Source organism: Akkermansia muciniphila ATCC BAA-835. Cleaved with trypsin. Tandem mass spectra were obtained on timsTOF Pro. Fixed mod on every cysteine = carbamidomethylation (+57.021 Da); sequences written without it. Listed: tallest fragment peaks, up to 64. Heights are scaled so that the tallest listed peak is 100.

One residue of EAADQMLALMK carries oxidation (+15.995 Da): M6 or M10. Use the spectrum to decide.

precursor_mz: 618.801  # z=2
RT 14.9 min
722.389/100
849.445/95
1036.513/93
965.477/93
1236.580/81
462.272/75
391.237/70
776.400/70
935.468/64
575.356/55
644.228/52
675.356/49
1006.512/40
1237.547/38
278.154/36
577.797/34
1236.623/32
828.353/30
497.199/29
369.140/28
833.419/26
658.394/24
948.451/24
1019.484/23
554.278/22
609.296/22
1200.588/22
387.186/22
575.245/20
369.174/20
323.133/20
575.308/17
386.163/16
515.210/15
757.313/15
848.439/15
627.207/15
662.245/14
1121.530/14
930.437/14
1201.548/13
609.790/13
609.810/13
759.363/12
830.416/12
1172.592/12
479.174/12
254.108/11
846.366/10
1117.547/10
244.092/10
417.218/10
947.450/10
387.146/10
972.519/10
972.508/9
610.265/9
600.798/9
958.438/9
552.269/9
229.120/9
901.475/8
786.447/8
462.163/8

With the modification at M6, the peptide reads EAADQM(ox)LALMK. Putting the modification on M6 matches y3 at 391.237, y4 at 462.272 and y5 at 575.356; putting it on M10 does not.

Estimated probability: 99%
Peaks accounted for: 244.092 int DQ | 278.154 y2 | 369.140 b4-H2O | 386.163 int AADQ | 387.146 b4 | 391.237 y3 | 417.218 y7-NH3^2 | 462.163 int ADQM(ox) | 462.272 y4 | 497.199 b5-H2O | 515.210 b5 | 554.278 y10^2 | 575.356 y5 | 609.790 prec-H2O^2 | 644.228 b6-H2O | 658.394 y6-CH4SO | 662.245 b6 | 722.389 y6 | 757.313 b7-H2O | 786.447 y7-CH4SO | 828.353 b8-H2O | 833.419 y7-NH3 | 846.366 b8 | 901.475 y8-CH4SO | 948.451 y8-NH3 | 965.477 y8 | 972.519 y9-CH4SO | 1019.484 y9-NH3 | 1036.513 y9